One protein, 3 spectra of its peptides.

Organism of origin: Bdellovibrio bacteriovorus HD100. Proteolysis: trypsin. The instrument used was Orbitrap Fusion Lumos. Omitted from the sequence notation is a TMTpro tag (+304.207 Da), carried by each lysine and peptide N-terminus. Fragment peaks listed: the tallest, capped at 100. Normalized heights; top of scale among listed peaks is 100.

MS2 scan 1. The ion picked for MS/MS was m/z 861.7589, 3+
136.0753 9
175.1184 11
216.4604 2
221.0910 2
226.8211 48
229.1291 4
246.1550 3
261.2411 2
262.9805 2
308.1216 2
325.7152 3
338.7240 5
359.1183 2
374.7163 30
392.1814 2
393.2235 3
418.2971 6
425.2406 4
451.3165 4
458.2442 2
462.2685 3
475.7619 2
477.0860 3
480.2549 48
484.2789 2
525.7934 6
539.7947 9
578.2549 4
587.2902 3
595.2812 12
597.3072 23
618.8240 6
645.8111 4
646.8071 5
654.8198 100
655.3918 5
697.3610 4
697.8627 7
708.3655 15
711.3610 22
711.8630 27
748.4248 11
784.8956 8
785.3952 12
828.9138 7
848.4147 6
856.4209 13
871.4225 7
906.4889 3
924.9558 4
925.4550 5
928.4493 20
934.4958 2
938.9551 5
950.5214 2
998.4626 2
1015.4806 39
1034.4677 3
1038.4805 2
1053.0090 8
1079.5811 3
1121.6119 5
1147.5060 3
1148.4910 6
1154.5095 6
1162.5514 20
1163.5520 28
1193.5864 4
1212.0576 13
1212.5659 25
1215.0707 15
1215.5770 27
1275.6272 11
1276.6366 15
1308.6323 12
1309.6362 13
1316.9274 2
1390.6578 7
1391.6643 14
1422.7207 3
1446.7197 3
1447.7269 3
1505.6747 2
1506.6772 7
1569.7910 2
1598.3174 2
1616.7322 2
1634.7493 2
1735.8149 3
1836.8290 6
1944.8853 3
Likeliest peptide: RTADTTQDDLFSGYLDSFAR
Confidence in the match: near certain
Peak labels:
136.0753: immonium Y
175.1184: y1
221.0910: int. GY
229.1291: y2-NH3
246.1550: y2
308.1216: int. SGY
359.1183: int. QDD
374.7163: b4++
392.1814: int. YLD
393.2235: y3
425.2406: b5++
475.7619: b6++
480.2549: y4
539.7947: b7++
578.2549: y5-NH3
595.2812: y5
597.3072: b8++
645.8111: b9-H2O++
654.8198: b9++
708.3655: y6
711.3610: b10++
711.8630: b10++ iso1
748.4248: b4
784.8956: b11++
785.3952: b11++ iso1
848.4147: b13-NH3++
871.4225: y7
928.4493: y8
950.5214: b6
998.4626: y9-NH3
1015.4806: y9
1162.5514: y10
1163.5520: y10 iso1
1275.6272: y11
1276.6366: y11 iso1
1308.6323: b9
1309.6362: b9 iso1
1390.6578: y12
1505.6747: y13
1616.7322: y14-NH3

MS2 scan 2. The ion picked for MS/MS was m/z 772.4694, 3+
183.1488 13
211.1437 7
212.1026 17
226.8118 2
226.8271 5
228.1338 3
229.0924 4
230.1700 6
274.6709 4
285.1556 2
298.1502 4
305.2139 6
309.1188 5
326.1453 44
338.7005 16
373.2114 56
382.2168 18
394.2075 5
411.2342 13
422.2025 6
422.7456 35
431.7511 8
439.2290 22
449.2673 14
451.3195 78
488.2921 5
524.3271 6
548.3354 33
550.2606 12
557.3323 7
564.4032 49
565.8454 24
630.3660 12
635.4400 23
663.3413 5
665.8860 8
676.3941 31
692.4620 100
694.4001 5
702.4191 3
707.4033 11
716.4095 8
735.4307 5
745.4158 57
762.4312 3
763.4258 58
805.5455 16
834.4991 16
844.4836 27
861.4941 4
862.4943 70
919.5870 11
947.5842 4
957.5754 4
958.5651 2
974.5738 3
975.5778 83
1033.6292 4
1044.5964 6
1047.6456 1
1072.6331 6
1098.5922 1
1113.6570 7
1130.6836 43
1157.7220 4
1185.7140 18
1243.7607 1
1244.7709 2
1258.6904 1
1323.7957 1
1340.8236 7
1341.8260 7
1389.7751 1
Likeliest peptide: GSVQSVLPIPNNLGAIK
Confidence in the match: near certain
Peak labels:
183.1488: int. LP-CO
211.1437: int. LP
212.1026: int. PN
228.1338: int. VQ
229.0924: int. NN
285.1556: int. NLG
305.2139: whole tag
326.1453: int. PNN
439.2290: int. IPNN
449.2673: b2
451.3195: y1
548.3354: b3
557.3323: y8-NH3++
564.4032: y2
565.8454: y8++
635.4400: y3
676.3941: b4
692.4620: y4
735.4307: a5
745.4158: b5-H2O
763.4258: b5
805.5455: y5
834.4991: a6
844.4836: b6-H2O
862.4943: b6
919.5870: y6
947.5842: a7
957.5754: b7-H2O
975.5778: b7
1033.6292: y7
1072.6331: b8
1113.6570: y8-NH3
1130.6836: y8
1157.7220: a9
1185.7140: b9
1243.7607: y9
1244.7709: y9 iso1
1323.7957: y10-NH3
1340.8236: y10
1341.8260: y10 iso1

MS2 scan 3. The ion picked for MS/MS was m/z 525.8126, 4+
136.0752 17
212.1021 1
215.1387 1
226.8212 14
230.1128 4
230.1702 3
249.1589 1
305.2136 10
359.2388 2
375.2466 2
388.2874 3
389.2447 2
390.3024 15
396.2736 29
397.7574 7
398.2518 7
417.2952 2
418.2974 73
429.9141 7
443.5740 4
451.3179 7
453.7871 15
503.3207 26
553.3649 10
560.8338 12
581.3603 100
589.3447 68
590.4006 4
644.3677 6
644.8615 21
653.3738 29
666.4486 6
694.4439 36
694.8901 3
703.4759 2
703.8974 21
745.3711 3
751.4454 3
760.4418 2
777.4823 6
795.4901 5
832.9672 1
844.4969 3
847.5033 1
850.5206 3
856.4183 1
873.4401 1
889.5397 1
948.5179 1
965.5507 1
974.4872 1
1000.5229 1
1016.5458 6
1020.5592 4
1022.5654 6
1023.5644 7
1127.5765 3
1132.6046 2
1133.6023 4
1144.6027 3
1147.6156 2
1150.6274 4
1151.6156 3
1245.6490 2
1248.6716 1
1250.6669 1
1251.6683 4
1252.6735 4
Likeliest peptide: IYLTQGDVDAIRK
Confidence in the match: near certain
Peak labels:
136.0752: immonium Y
212.1021: int. TQ-H2O
215.1387: int. LT
230.1128: int. TQ
305.2136: whole tag
390.3024: a1
396.2736: y4++
418.2974: b1
451.3179: y1
453.7871: y5++
503.3207: y6++
553.3649: a2
560.8338: y7++
581.3603: b2
589.3447: y8++
644.3677: y9-H2O++
644.8615: y9-NH3++
653.3738: y9++
666.4486: a3
694.4439: b3
694.8901: y10-H2O++
703.4759: y3-NH3
703.8974: y10++
760.4418: y11++
777.4823: b4-H2O
795.4901: b4
832.9672: y12-H2O++
889.5397: y5-NH3

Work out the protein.
Tail-specific protease (prc, Q6MP94).

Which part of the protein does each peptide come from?
IYLTQGDVDAIRK (74-86), RTADTTQDDLFSGYLDSFAR (192-211), GSVQSVLPIPNNLGAIK (484-500).

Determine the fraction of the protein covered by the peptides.
7% coverage, from 50 of 673 residues.